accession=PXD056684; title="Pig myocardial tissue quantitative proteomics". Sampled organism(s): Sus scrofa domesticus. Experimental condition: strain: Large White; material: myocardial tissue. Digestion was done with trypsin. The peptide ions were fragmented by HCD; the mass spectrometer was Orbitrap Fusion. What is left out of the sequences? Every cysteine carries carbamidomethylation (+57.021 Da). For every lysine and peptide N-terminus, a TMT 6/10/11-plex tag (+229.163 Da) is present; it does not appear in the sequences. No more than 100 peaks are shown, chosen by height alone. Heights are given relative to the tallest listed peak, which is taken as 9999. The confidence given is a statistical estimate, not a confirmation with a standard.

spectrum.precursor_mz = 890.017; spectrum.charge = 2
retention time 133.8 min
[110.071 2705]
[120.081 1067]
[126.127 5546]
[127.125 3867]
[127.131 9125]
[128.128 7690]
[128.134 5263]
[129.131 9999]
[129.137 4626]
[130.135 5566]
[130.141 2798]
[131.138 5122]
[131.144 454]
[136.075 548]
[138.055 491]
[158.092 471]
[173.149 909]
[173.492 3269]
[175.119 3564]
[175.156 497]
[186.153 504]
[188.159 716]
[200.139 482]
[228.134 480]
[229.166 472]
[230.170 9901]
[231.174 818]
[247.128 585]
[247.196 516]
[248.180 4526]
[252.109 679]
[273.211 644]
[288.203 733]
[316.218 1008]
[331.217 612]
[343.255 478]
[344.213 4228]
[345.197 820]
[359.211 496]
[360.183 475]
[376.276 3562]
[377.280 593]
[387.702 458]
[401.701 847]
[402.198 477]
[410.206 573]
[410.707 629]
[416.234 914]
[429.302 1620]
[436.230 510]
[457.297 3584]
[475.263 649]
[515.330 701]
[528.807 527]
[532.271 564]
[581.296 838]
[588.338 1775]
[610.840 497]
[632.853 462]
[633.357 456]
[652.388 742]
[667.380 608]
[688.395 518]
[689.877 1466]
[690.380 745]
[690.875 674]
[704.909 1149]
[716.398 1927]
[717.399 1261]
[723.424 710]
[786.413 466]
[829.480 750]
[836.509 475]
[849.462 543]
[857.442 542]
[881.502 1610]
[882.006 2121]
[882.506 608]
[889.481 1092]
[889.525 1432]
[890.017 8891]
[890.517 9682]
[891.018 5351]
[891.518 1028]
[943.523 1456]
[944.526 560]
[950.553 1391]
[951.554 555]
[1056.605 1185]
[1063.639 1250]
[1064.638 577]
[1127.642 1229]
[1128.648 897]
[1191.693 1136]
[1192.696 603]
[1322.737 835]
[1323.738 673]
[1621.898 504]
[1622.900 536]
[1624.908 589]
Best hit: NLMQLNLAHNILR (0.99)
Mods: only the fixed ones | Formula: C75[13C]4H136N23[15N]O20S | Intensity explained: 79% | Cleavages seen: 12 of 12 | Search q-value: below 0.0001 | Organism: Sus scrofa | Observed mass: 1778.019 Da | Order not fixed by the main ion series: none
Identified fragments: 110.07 (imm(H)), 126.13 (reporter), 127.13 (reporter), 127.13 (reporter), 128.13 (reporter), 128.13 (reporter), 129.13 (reporter), 129.14 (reporter), 130.14 (reporter), 130.14 (reporter), 131.14 (reporter), 131.14 (reporter), 158.09 (y1-NH3), 175.12 (y1), 230.17 (cleaved tag), 231.17 (cleaved tag isotope), 288.20 (y2), 316.22 (a1), 344.21 (b1), 429.30 (a2), 436.23 (internal NLAH), 457.30 (b2), 515.33 (y4), 588.34 (b3), 632.85 (b9++), 633.36 (b9++ isotope), 652.39 (y5), 689.88 (b10++), 690.38 (b10++ isotope), 690.88 (b10++ 2nd isotope), 716.40 (b4), 717.40 (b4 isotope), 723.42 (y6), 829.48 (b5), 836.51 (y7), 881.50 (precursor-NH3++), 882.01 (precursor-NH3++ isotope), 882.51 (precursor-NH3++ 2nd isotope), 890.02 (precursor++), 890.52 (precursor++ isotope), 891.02 (precursor++ 2nd isotope), 891.52 (precursor++ 3rd isotope), 943.52 (b6), 944.53 (b6 isotope), 950.55 (y8), 951.55 (y8 isotope), 1056.61 (b7), 1063.64 (y9), 1064.64 (y9 isotope), 1127.64 (b8), 1128.65 (b8 isotope), 1191.69 (y10), 1192.70 (y10 isotope), 1322.74 (y11), 1323.74 (y11 isotope)